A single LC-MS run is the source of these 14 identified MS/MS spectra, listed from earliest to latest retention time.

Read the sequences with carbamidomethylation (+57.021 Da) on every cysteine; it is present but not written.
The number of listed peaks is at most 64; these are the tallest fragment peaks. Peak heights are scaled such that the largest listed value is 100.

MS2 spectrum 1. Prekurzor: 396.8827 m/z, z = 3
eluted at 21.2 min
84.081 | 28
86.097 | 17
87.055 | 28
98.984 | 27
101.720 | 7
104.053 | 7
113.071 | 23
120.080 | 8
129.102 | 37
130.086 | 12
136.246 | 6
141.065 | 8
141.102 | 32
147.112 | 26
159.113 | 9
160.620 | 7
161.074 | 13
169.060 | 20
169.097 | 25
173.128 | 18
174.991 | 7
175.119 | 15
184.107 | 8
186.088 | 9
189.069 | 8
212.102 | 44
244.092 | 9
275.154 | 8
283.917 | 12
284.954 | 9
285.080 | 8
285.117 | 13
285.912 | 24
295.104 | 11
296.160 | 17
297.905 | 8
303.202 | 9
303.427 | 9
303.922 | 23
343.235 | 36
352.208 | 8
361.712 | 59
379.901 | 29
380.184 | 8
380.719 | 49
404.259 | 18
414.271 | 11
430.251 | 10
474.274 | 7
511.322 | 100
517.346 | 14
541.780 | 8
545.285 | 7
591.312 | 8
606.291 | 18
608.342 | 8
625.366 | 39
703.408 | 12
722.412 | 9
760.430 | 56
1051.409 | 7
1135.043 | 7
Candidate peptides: {"ANGSVGGEITKR": 0.99}
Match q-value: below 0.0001
Observed mass: 1187.626 Da
Assignments: 760.430 [y7], 380.719 [y7 2+], 343.235 [ITK internal], 87.055 [Imm-N], 84.081 [Imm-K-NH3], 169.060 [b2-NH3], 404.259 [y3], 86.097 [Imm-L/I], 175.119 [y1], 517.346 [y4], 703.408 [y6], 430.251 [y8 2+], 186.088 [b2], 244.092 [GGE internal], 352.208 [y6 2+]

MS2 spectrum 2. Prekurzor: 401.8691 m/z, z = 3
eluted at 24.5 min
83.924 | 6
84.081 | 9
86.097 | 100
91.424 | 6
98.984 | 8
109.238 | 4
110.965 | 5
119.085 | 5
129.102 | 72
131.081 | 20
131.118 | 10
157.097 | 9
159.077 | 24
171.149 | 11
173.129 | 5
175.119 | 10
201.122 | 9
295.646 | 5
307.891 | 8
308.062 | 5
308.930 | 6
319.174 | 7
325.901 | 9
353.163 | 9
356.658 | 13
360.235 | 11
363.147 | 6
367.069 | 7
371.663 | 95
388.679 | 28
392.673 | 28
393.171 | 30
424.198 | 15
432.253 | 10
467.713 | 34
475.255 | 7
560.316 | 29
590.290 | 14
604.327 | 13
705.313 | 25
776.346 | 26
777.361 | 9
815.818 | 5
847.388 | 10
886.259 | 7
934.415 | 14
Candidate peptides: {"GVISAADDDKGR": 0.99}
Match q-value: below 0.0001
Source protein: Pseudouridine synthase (BATR1942_09460, A0ABN3ZA07)
Observed mass: 1202.585 Da
Assignments: 86.097 [Imm-L/I], 129.102 [a2], 467.713 [y9 2+], 388.679 [y7 2+], 776.346 [y7], 705.313 [y6], 159.077 [SA internal], 131.081 [SA-CO internal], 424.198 [y8 2+], 590.290 [y5], 934.415 [y9], 360.235 [y3], 847.388 [y8], 175.119 [y1], 353.163 [y6 2+], 157.097 [b2], 201.122 [IS internal], 84.081 [Imm-K-NH3], 475.255 [y4], 173.129 [IS-CO internal], 295.646 [y5 2+]

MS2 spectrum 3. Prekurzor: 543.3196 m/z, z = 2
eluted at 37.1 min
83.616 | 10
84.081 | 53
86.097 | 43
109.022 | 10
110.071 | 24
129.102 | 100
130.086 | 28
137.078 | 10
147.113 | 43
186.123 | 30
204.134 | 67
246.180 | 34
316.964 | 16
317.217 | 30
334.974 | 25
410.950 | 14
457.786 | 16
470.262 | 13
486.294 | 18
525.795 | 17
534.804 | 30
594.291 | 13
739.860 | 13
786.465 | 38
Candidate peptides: {"NGKNELLLGK": 0.99}
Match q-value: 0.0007
Source protein: MlpA (BATR1942_06160, A0ABM5LWN6)
Observed mass: 1084.625 Da
Assignments: 129.102 [y1-H2O], 204.134 [y2], 84.081 [Imm-K-NH3], 147.113 [y1], 86.097 [Imm-L/I], 786.465 [y7], 317.217 [y3], 186.123 [y2-H2O], 534.804 [prec-NH3 2+], 130.086 [y1-NH3], 486.294 [y9 2+], 457.786 [y8 2+], 470.262 [b9 2+]

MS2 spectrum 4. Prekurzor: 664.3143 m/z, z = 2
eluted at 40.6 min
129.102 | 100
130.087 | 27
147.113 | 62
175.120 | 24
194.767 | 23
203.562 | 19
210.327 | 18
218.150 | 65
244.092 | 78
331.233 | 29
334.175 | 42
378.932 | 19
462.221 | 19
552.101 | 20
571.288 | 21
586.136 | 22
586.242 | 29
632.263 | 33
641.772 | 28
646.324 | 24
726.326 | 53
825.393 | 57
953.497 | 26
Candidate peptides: {"DAGMKVTYDEAK": 0.99}
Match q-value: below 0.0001
Source protein: Oligopeptidase F (BATR1942_03410, A0ABM5LV82)
Observed mass: 1326.614 Da
Assignments: 129.102 [y1-H2O], 244.092 [b3], 218.150 [y2], 147.113 [y1], 825.393 [y7], 726.326 [y6], 130.087 [y1-NH3], 953.497 [y8], 571.288 [y10 2+], 462.221 [y4]

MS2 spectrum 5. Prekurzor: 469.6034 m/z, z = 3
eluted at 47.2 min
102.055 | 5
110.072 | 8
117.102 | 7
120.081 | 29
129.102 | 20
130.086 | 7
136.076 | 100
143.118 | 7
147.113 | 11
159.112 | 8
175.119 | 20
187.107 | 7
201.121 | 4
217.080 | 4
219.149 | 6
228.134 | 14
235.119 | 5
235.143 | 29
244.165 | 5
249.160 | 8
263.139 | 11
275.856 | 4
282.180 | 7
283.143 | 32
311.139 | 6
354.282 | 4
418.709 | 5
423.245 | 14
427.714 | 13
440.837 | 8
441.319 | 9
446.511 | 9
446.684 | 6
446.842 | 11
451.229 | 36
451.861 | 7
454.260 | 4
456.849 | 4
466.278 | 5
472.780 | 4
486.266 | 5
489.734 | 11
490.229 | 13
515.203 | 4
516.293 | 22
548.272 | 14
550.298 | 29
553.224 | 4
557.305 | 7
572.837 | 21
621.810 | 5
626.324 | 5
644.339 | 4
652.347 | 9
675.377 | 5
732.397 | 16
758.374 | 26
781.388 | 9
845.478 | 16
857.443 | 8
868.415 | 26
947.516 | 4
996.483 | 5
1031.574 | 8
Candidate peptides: {"VYISVLGDEKKR": 0.99}
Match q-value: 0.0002
Source protein: Ribosome-binding factor A (rbfA, A0ABM5LWF5)
Observed mass: 1405.788 Da
Assignments: 136.076 [Imm-Y], 235.143 [a2], 516.293 [y9 2+], 572.837 [y10 2+], 175.119 [y1], 732.397 [y6], 845.478 [y7], 423.245 [y7 2+], 263.139 [b2], 1031.574 [y9], 102.055 [Imm-E], 675.377 [y5], 472.780 [y8 2+]
Likely also present: LRSEASNVVFER/3 at m/z 469.58, with 451.229 [y3], 486.266 [b4], 550.298 [y4], 557.305 [b5], 644.339 [b6], 758.374 [b7], 857.443 [b8]

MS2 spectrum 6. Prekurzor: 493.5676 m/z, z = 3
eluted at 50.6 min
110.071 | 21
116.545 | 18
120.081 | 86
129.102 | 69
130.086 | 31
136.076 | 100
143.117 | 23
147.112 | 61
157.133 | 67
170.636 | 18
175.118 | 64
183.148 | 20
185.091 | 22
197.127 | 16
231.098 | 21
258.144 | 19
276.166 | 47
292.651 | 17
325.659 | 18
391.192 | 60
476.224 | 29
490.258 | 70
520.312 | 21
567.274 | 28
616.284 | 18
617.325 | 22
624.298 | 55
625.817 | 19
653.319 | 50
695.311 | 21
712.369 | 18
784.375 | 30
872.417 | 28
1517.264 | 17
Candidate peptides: {"LCHGVQMYVTDR": 0.99}
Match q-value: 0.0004
Source protein: DUF1343 domain-containing protein (BATR1942_19465, A0ABM5M3P3)
Observed mass: 1477.681 Da
Assignments: 136.076 [Imm-Y], 490.258 [y4], 175.118 [y1], 391.192 [y3], 653.319 [y5], 784.375 [y6], 567.274 [b5], 110.071 [Imm-H]

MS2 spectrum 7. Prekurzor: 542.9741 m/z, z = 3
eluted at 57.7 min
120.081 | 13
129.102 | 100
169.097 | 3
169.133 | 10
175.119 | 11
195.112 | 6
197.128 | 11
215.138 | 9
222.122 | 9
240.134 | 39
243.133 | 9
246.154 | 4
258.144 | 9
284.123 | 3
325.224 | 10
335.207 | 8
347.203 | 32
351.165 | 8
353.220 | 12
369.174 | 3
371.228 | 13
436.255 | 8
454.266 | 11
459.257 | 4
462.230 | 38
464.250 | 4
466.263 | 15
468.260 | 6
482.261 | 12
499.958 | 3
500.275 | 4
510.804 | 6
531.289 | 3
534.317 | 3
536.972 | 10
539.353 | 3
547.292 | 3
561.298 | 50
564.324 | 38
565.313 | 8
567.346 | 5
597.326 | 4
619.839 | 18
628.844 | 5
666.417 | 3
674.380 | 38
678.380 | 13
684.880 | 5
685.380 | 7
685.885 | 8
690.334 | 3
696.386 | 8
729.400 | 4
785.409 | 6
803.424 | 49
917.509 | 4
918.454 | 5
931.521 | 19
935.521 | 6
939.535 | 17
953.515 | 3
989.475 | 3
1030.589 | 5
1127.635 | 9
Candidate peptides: {"EKIEPVKEIVDTAR": 0.99}
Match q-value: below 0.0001
Source protein: Peptidase T (pepT, A0ABM5M2F4)
Observed mass: 1625.900 Da
Assignments: 561.298 [y5], 803.424 [y7], 240.134 [b2-H2O], 564.324 [y10 2+], 462.230 [y4], 674.380 [y6], 347.203 [y3], 931.521 [y8], 619.839 [y11-H2O 2+], 466.263 [y8 2+], 371.228 [b3], 678.380 [b6-H2O], 482.261 [b4-H2O], 353.220 [b3-H2O], 197.128 [PV internal], 175.119 [y1], 454.266 [EPVK internal], 169.133 [PV-CO internal], 325.224 [PVK internal], 536.972 [prec-H2O 3+], 243.133 [IE internal], 215.138 [IE-CO internal], 1127.635 [y10], 258.144 [b2], 696.386 [b6], 685.885 [y12 2+ isotope], 685.380 [y12 2+], 785.409 [y7-H2O], 468.260 [b8-H2O 2+], 935.521 [b8-H2O], 1030.589 [y9], 567.346 [PVKEI internal], 628.844 [y11 2+], 500.275 [b4], 597.326 [b5], 246.154 [y2], 666.417 [PVKEIV internal], 499.958 [y13 3+]

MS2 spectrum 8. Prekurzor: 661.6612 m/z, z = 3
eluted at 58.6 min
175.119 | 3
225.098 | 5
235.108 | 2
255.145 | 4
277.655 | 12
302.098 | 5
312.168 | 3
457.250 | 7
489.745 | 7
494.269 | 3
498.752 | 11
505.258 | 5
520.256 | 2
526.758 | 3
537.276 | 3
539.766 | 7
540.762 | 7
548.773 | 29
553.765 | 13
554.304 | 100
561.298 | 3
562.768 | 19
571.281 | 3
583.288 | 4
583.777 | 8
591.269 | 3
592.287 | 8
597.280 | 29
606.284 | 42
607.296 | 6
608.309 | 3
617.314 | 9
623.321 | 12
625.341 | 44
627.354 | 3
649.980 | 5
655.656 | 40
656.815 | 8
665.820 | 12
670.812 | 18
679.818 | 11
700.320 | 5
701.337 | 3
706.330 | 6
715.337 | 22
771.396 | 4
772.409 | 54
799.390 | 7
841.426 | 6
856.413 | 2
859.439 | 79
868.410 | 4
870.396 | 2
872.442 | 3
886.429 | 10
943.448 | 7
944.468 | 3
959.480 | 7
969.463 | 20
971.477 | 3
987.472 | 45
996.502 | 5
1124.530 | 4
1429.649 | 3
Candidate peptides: {"DGELREVSTHSFAPGAGPR": 0.99}
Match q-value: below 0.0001
Source protein: 6-phosphogluconolactonase (BATR1942_04190, A0ABN3Z899)
Observed mass: 1981.962 Da
Assignments: 554.304 [y6], 859.439 [y9], 772.409 [y8], 987.472 [b9], 625.341 [y7], 606.284 [b11 2+], 655.656 [prec-H2O 3+], 597.280 [b11-H2O 2+], 715.337 [b13 2+], 969.463 [b9-H2O], 562.768 [b10 2+], 670.812 [b12-H2O 2+], 553.765 [b10-H2O 2+], 623.321 [y18 3+], 277.655 [y6 2+], 679.818 [b12 2+], 498.752 [y10 2+], 886.429 [b8], 959.480 [a9], 489.745 [y10-H2O 2+], 799.390 [b7], 457.250 [y5], 540.762 [y11-NH3 2+], 706.330 [b13-H2O 2+], 225.098 [HS internal], 700.320 [b6], 302.098 [b3], 996.502 [y10], 255.145 [y2-NH3], 1124.530 [b10], 771.396 [a7], 868.410 [b8-H2O], 537.276 [y6-NH3], 608.309 [y7-NH3], 561.298 [y16 3+], 312.168 [y3-NH3], 175.119 [y1], 571.281 [b5], 235.108 [SF internal]

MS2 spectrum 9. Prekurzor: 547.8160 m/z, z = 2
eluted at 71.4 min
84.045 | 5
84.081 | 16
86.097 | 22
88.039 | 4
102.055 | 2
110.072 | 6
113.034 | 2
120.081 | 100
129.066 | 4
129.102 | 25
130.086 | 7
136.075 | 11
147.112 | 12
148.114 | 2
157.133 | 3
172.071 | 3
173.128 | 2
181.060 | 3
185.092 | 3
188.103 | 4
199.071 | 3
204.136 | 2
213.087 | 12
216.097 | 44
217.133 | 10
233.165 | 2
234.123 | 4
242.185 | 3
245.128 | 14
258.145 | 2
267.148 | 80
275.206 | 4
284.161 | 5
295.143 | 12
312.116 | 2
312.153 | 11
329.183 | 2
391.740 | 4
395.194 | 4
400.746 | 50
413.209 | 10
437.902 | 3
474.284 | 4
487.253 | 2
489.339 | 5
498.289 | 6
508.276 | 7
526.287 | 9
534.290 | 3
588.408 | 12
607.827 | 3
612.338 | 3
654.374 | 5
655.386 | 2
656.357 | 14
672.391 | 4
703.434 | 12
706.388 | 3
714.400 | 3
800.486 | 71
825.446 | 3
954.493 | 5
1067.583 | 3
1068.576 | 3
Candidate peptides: {"FFPDVTLKK": 0.99}
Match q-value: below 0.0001
Source protein: NAD-dependent epimerase/dehydratase (BATR1942_02400, A0ABN3Z690)
Observed mass: 1093.617 Da
Assignments: 120.081 [Imm-F], 267.148 [a2], 800.486 [y7], 400.746 [y7 2+], 129.102 [y1-H2O], 86.097 [Imm-L/I], 84.081 [Imm-K-NH3], 245.128 [FP internal], 295.143 [b2], 703.434 [y6], 147.112 [y1], 588.408 [y5], 213.087 [PD internal], 312.153 [PDV internal], 217.133 [FP-CO internal], 526.287 [PDVTL internal], 130.086 [y1-NH3], 489.339 [y4], 391.740 [y7-H2O 2+], 275.206 [y2], 88.039 [Imm-D], 474.284 [y8 2+], 242.185 [LK internal], 185.092 [PD-CO internal], 148.114 [y1 isotope]

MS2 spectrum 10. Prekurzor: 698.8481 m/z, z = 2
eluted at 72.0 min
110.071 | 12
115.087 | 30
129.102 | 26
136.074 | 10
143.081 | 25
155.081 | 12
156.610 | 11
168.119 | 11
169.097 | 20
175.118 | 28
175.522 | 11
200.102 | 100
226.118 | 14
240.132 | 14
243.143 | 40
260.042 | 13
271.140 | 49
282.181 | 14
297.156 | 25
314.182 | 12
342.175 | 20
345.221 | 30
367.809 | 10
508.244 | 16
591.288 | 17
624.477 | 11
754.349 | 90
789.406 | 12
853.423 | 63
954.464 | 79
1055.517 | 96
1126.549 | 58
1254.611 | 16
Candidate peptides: {"AAGAATTVYMDVAR": 0.99}
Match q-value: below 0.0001
Source protein: ABC transporter binding lipoprotein (BATR1942_20350, A0ABN3ZGQ5)
Observed mass: 1395.682 Da
Assignments: 200.102 [b3], 1055.517 [y9], 754.349 [y6], 954.464 [y8], 853.423 [y7], 1126.549 [y10], 271.140 [b4], 243.143 [a4], 345.221 [y3], 115.087 [a2], 175.118 [y1], 143.081 [b2], 342.175 [b5], 591.288 [y5], 1254.611 [y12], 314.182 [a5], 136.074 [Imm-Y]

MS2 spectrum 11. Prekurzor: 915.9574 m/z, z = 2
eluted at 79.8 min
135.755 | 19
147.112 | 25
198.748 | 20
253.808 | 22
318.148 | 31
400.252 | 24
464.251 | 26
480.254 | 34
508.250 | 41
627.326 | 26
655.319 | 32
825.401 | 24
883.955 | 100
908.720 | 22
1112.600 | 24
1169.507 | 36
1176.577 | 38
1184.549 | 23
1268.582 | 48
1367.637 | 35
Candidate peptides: {"AIADHFGQEEAVVM(ox)AVK": 0.90}
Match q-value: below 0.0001
Source protein: beta-N-acetylhexosaminidase (BATR1942_19470, A0ABM5M3L6)
Observed mass: 1829.900 Da
Assignments: 883.955 [prec-CH4SO 2+], 1268.582 [b12], 508.250 [b5], 1176.577 [y11], 1169.507 [b11], 1367.637 [b13], 480.254 [a5], 655.319 [b6], 318.148 [VM(ox)A internal], 464.251 [y4], 147.112 [y1], 400.252 [y4-CH4SO]

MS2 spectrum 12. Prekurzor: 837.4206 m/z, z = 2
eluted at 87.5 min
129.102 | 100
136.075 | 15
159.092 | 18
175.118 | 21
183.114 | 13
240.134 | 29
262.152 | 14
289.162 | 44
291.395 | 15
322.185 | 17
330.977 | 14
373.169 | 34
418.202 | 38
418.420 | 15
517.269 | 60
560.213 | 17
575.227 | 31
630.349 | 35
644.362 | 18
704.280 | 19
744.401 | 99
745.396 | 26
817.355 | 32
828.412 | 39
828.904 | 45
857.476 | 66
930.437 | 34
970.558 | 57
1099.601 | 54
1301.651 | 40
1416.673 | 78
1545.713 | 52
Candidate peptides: {"KEDSDELINIVENR": 0.99}
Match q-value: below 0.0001
Source protein: Stage V sporulation protein AF (BATR1942_09970, A0ABM5LYJ0)
Observed mass: 1672.827 Da
Assignments: 744.401 [y6], 1416.673 [y12], 857.476 [y7], 517.269 [y4], 970.558 [y8], 1099.601 [y9], 1545.713 [y13], 828.904 [prec-NH3 2+], 289.162 [y2], 1301.651 [y11], 828.412 [prec-H2O 2+], 418.202 [y3], 630.349 [y5], 373.169 [b3], 930.437 [b8], 817.355 [b7], 575.227 [b5], 240.134 [b2-H2O], 175.118 [y1], 704.280 [b6]

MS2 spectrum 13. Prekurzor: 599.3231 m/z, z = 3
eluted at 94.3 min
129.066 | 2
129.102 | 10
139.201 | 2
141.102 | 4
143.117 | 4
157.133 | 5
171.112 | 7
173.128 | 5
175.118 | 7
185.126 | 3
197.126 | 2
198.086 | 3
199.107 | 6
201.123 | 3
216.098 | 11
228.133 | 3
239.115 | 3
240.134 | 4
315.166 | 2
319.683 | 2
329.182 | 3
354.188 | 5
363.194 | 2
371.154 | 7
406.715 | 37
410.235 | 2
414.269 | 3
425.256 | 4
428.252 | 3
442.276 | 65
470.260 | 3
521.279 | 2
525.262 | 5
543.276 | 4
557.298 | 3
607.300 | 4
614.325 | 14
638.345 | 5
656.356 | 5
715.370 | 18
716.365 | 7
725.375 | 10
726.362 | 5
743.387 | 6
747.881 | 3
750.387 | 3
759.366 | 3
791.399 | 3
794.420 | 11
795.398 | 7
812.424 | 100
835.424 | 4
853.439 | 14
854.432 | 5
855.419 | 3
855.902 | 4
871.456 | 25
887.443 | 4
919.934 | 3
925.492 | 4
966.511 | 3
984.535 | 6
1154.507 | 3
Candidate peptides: {"EKGIDLSQIPTGDPLGR": 0.99}
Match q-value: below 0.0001
Source protein: Dihydrolipoyllysine-residue succinyltransferase component of 2-oxoglutarate dehydrogenase complex (BATR1942_08350, A0ABM5LXY8)
Observed mass: 1794.947 Da
Assignments: 812.424 [y8], 442.276 [y4], 406.715 [y8 2+], 871.456 [b8], 715.370 [y7], 614.325 [y6], 853.439 [b8-H2O], 794.420 [y8-H2O], 216.098 [SQ internal], 725.375 [b7-H2O], 171.112 [GI internal], 795.398 [y8-NH3], 371.154 [PTGD internal], 175.118 [y1], 984.535 [b9], 743.387 [b7], 199.107 [PT internal], 638.345 [b6-H2O], 854.432 [b8-NH3], 525.262 [b5-H2O], 173.128 [LS-CO internal], 726.362 [b14 2+], 656.356 [b6], 143.117 [GI-CO internal], 240.134 [b2-H2O], 543.276 [b5], 198.086 [SQ-H2O internal], 557.298 [y5], 201.123 [LS internal], 329.182 [LSQ internal], 966.511 [b9-H2O], 428.252 [b4], 410.235 [b4-H2O], 315.166 [b3], 363.194 [b7-H2O 2+], 319.683 [b6-H2O 2+]

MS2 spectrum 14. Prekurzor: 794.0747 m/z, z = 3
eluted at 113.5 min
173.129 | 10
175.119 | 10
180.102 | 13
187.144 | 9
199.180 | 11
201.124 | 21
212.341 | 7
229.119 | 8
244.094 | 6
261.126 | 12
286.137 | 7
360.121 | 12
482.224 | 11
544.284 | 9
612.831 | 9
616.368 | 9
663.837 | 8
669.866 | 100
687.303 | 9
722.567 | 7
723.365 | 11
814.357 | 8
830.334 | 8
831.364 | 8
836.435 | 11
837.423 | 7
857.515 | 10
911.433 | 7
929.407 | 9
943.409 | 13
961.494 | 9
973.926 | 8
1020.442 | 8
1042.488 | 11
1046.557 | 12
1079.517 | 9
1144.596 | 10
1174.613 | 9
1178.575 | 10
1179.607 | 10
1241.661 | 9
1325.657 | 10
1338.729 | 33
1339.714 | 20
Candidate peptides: {"DLQNPDM(ox)LVPPATDAGIIENLK": 0.90}
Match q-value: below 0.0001
Source protein: OxdC1 (BATR1942_09125, A0ABM5LXZ9)
Observed mass: 2379.202 Da
Assignments: 669.866 [y13 2+], 1338.729 [y13], 201.124 [a2], 943.409 [b8], 261.126 [M(ox)L internal], 360.121 [PDM(ox) internal], 482.224 [PPATD internal], 1042.488 [b9], 857.515 [y8], 616.368 [y5], 1241.661 [y12], 612.831 [y12-NH3 2+], 830.334 [b7], 229.119 [b2], 244.094 [EN internal]

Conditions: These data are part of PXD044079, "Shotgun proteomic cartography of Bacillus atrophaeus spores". The sample derives from Bacillus atrophaeus ATCC 9372. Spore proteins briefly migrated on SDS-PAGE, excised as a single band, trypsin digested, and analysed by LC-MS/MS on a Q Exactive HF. The sample: strain: ATCC 9372; material: spores; extract: SDS-PAGE single band, trypsin digest. The digesting enzyme was trypsin. Instrument | Q Exactive HF.